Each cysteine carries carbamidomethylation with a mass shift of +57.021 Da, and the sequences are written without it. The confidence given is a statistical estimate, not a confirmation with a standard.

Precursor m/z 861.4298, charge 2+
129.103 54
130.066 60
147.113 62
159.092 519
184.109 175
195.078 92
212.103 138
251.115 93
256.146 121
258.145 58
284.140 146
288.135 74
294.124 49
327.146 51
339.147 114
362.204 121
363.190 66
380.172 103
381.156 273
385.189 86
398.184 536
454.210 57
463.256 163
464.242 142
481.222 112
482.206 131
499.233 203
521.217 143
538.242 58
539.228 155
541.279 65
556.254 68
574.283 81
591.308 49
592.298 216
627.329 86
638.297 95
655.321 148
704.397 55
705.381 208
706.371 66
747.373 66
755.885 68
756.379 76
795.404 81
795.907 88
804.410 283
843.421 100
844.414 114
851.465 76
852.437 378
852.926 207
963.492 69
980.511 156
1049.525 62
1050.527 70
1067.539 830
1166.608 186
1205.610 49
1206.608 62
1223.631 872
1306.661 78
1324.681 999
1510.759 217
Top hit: NPWTGVSQFLQ[Deamidated]TSQK [0.75]; alternatively NPWTGVSQFLQTSQ[Deamidated]K [0.20]
From protein: Ethanolamine-phosphate cytidylyltransferase (PCYT2, Q99447) | Residues: 185-199
Fragment annotation under the best match: 1324.681 -> y(12) | 1223.631 -> y(11) | 1067.539 -> y(9) | 398.184 -> b(3) | 159.092 -> immonium W | 804.410 -> y(14)(2+) | 381.156 -> b(3)-17 | 1510.759 -> y(13) | 592.298 -> y(5) | 705.381 -> y(6) | 852.926 -> parent-17(2+) | 499.233 -> b(4) | 1166.608 -> y(10) | 184.109 -> a(2) | 463.256 -> y(4) | 980.511 -> y(8) | 539.228 -> b(5)-17 | 655.321 -> b(6) | 284.140 -> int. PW | 212.103 -> b(2) | 482.206 -> b(4)-17 | 256.146 -> int. PW-28 | 362.204 -> y(3) | 481.222 -> b(4)-18 | 380.172 -> b(3)-18 | 638.297 -> b(6)-17 | 195.078 -> b(2)-17 | 795.907 -> y(14)-18(2+) M+1 | 385.189 -> int. PWT | 627.329 -> a(6) | 574.283 -> y(5)-18 | 795.404 -> y(14)-18(2+) | 1306.661 -> y(12)-18 | 288.135 -> int. WT | 1050.527 -> y(9)-18 M+1 | 556.254 -> b(5) | 755.885 -> y(13)(2+) | 747.373 -> y(13)-17(2+) | 541.279 -> int. PWTGV | 147.113 -> y(1) | 1049.525 -> y(9)-18 | 1206.608 -> y(11)-17 | 258.145 -> y(2)-17 | 538.242 -> b(5)-18 | 129.103 -> y(1)-18 | 1205.610 -> y(11)-18

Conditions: The biological source of the sample is Homo sapiens. Digest: trypsin. Fragmentation technique: HCD.